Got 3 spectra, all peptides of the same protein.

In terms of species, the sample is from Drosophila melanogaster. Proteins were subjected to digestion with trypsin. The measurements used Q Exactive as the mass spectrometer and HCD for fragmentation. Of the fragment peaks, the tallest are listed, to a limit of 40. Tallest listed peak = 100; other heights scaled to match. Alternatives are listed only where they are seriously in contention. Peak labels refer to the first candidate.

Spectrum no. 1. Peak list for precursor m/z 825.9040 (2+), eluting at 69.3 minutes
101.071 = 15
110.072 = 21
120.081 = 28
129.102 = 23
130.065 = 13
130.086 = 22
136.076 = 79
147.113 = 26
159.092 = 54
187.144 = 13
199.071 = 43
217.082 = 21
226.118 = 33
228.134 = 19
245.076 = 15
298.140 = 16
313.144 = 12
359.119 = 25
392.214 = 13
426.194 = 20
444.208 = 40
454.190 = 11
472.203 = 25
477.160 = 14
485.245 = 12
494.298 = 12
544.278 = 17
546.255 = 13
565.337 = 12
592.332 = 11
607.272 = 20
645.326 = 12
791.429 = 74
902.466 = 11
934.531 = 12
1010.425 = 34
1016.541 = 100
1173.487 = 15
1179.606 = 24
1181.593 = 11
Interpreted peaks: y1 +K (147.11) | y4 +TFV (494.30) | y5 +A (565.34) | y7 +PE (791.43) | y9 +PQ (1016.54) | y10 +Y (1179.61) | b2 +N(deam)E (245.08) | b4 +GG (359.12) | b5 +L (472.20) | y1-H2O (129.10) | y1-NH3 (130.09) | y8-NH3 (902.47) | b5-H2O (454.19) | a2 (217.08) | a5 (444.21) | int(PQ) (226.12) | int(GGL) (228.13) | int(PEA) (298.14) | int(PEATF) (546.26) | int(PEATFV) (645.33) | Imm-Q (101.07) | Imm-F (120.08) | Imm-Y (136.08)
ID: N(deam)EGGLYPQPEATFVK
How sure: 0.99

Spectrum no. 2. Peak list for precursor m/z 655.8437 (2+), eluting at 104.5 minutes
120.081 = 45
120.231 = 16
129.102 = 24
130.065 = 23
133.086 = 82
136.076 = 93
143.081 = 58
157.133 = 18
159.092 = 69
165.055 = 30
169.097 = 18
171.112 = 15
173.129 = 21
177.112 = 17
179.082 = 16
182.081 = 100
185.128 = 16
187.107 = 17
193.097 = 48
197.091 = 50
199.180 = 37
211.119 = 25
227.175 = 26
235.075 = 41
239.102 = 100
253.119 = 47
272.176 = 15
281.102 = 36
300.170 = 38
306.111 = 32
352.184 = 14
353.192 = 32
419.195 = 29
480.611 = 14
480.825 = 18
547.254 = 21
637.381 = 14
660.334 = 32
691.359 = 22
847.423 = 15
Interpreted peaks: y1 +Y (182.08) | y2 +G (239.10) | y3 +L (352.18) | b2 +SM(ox) (235.08) | b3 +A (306.11) | b4 +L (419.20) | b5 +Q (547.25) | b6 +L (660.33) | Imm-Y (136.08) | Imm-W (159.09)
ID: SM(ox)ALQLWLLGY
How sure: 0.99

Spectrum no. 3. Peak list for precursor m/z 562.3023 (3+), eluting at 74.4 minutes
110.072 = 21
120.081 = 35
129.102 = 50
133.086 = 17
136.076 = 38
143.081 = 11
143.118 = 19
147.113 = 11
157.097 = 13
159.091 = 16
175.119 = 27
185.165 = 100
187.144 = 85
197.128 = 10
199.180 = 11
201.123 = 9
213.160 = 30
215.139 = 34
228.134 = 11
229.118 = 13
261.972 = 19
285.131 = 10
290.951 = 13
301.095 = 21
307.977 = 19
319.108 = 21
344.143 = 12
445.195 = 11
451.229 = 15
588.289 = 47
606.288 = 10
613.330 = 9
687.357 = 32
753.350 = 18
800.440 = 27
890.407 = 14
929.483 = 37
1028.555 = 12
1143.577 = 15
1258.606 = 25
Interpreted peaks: y1 +R (175.12) | y3 +FE (451.23) | y4 +H (588.29) | y5 +V (687.36) | y6 +L (800.44) | y7 +E (929.48) | y8 +V (1028.56) | y9 +D (1143.58) | y10 +D (1258.61) | b2 +VI (213.16) | a2 (185.17) | int(IT-CO) (187.14) | int(IT-H2O) (197.13) | int(LD-CO) (201.12) | int(IT) (215.14) | int(LD) (229.12) | int(LDD) (344.14) | int(TLDD) (445.20) | Imm-H (110.07) | Imm-F (120.08)
ID: VITLDDVELVHFER
How sure: 0.99

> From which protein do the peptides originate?
FACT complex subunit spt16 (dre4, Q8IRG6).

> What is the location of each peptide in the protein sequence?
SMALQLWLLGY (54-64), NEGGLYPQPEATFVK (588-602), VITLDDVELVHFER (840-853).

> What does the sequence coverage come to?
Of the 1083 residues in the protein, the peptides cover 40, or 4%.